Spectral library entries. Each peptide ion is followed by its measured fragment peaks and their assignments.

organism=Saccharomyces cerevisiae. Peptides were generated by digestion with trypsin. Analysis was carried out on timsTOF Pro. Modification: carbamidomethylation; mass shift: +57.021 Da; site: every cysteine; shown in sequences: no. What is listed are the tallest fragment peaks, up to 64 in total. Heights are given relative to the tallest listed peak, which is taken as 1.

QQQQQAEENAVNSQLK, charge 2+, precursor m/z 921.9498
1) 223.069;0.01
2) 260.199;0.06 "y2"
3) 339.178;0.01
4) 357.186;0.01 "a3"
5) 368.155;0.12 "b3-NH3"
6) 385.181;0.06 "b3"
7) 388.255;0.04 "y3"
8) 413.175;0.01
9) 468.219;0.02
10) 475.287;0.06 "y4"
11) 481.191;0.01
12) 496.216;0.08 "b4-NH3"
13) 513.240;0.05 "b4"
14) 523.217;0.01
15) 539.202;0.01
16) 571.320;0.02 "y5-H2O"
17) 589.327;0.15 "y5"
18) 607.246;0.03
19) 613.328;0.01
20) 618.778;0.02
21) 623.284;0.01 "b5-H2O"
22) 624.248;0.01
23) 624.270;0.13 "b5-NH3"
24) 625.292;0.01
25) 641.296;0.06 "b5"
26) 656.816;0.01
27) 678.278;0.05
28) 688.389;0.02 "y6"
29) 689.402;0.02
30) 695.305;0.07 "b6-NH3"
31) 706.269;0.01
32) 712.329;0.01 "b6"
33) 721.349;0.01 "y13-NH3++"
34) 743.324;0.01
35) 759.432;0.06 "y7"
36) 822.359;0.01
37) 824.347;0.02 "b7-NH3"
38) 841.376;0.04 "b7"
39) 849.396;0.02 "y15-NH3++"
40) 858.412;0.02
41) 873.469;0.04 "y8"
42) 896.911;0.01
43) 903.261;0.01
44) 970.418;0.02 "b8"
45) 1002.517;0.02 "y9"
46) 1131.559;0.04 "y10"
47) 1202.574;0.01
48) 1202.608;0.01 "y11"
49) 1586.776;0.09 "y14"
50) 1789.840;0.02
51) 1807.844;0.07
52) 1824.878;0.41
53) 1842.890;1.00 "prec"
54) 1845.866;0.05
Assignment confidence: almost certain, 99%

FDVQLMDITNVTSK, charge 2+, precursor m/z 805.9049
1) 263.099;0.14 "b2"
2) 335.193;0.23 "y3"
3) 343.163;0.11 "internal DVQ"
4) 362.174;0.11 "b3"
5) 367.199;0.04
6) 379.197;0.09
7) 428.249;0.05 "internal ITNV"
8) 434.262;0.04 "y4"
9) 456.240;0.04
10) 472.211;0.06 "b4-H2O"
11) 487.223;0.05
12) 490.229;0.38 "b4"
13) 490.247;0.05
14) 492.173;0.08
15) 494.157;0.05
16) 505.242;0.04
17) 530.287;0.03 "y5-H2O"
18) 531.297;0.05
19) 534.265;0.04
20) 543.250;0.04
21) 548.302;0.16 "y5"
22) 550.297;0.04
23) 558.296;0.05
24) 575.313;0.26
25) 576.333;0.05
26) 585.286;0.08
27) 588.284;0.06
28) 595.793;0.10
29) 603.288;0.08
30) 603.312;0.52 "b5"
31) 604.265;0.09
32) 616.823;0.09 "y11-NH3++"
33) 631.824;0.04
34) 649.351;0.42 "y6"
35) 674.862;0.08 "y12++"
36) 676.362;0.04
37) 691.805;0.04
38) 703.656;0.06
39) 705.393;0.07
40) 708.335;0.07
41) 719.842;0.04
42) 734.350;0.09 "b6"
43) 735.333;0.04
44) 735.348;0.25
45) 751.932;0.04
46) 762.425;0.17 "y7"
47) 788.397;0.06
48) 797.388;0.11 "prec-NH3++"
49) 803.441;0.06
50) 807.738;0.04
51) 846.420;0.04
52) 850.387;0.03
53) 860.450;0.03 "y8-NH3"
54) 864.410;0.04
55) 877.461;0.45 "y8"
56) 910.510;0.04
57) 923.439;0.09
58) 1008.504;0.39 "y9"
59) 1121.580;0.23 "y10"
60) 1249.648;0.21 "y11"
61) 1348.696;0.18 "y12"
62) 1578.698;0.05
63) 1610.805;1.00 "prec"
64) 1611.788;0.59
Assignment confidence: almost certain, 99%

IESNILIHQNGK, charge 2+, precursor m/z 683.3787
1) 215.133;0.03
2) 217.136;0.04
3) 246.128;0.07
4) 246.135;0.03
5) 330.166;0.08 "b3"
6) 331.129;0.05
7) 344.197;0.07
8) 366.227;0.04
9) 380.170;0.03
10) 394.116;0.04
11) 420.241;0.03
12) 428.247;0.06 "internal SNIL"
13) 429.217;0.03 "y4-NH3"
14) 430.279;0.03
15) 444.203;0.05 "b4"
16) 445.216;0.04
17) 446.237;0.05 "y4"
18) 472.204;0.04
19) 512.293;0.03
20) 512.751;0.04
21) 512.765;0.06
22) 519.800;0.04
23) 529.282;0.03
24) 529.300;0.04
25) 536.769;0.03
26) 539.279;0.03 "b5-H2O"
27) 541.283;0.03
28) 545.302;0.04
29) 547.247;0.04
30) 553.285;0.06
31) 562.313;0.26 "y10++"
32) 566.269;0.03 "y5-NH3"
33) 569.284;0.03
34) 574.759;0.03
35) 575.268;0.05
36) 578.258;0.04
37) 580.326;0.03
38) 583.290;0.45 "y5"
39) 596.793;0.03
40) 614.829;0.03
41) 626.828;0.10 "y11++"
42) 635.336;0.04
43) 652.772;0.03
44) 653.349;0.06 "b6-NH3"
45) 665.852;0.04
46) 666.358;0.04
47) 674.358;0.32 "prec-H2O++"
48) 675.796;0.03
49) 678.394;0.03
50) 696.373;0.21 "y6"
51) 720.415;0.03
52) 788.395;0.05
53) 789.431;0.03
54) 790.400;0.03
55) 809.460;0.13 "y7"
56) 925.419;0.03
57) 925.445;0.34
58) 956.407;0.04
59) 959.472;0.04
60) 1019.440;0.03
61) 1025.510;0.03
62) 1066.540;0.04
63) 1124.621;0.03
64) 1366.631;1.00
Assignment confidence: almost certain, 99%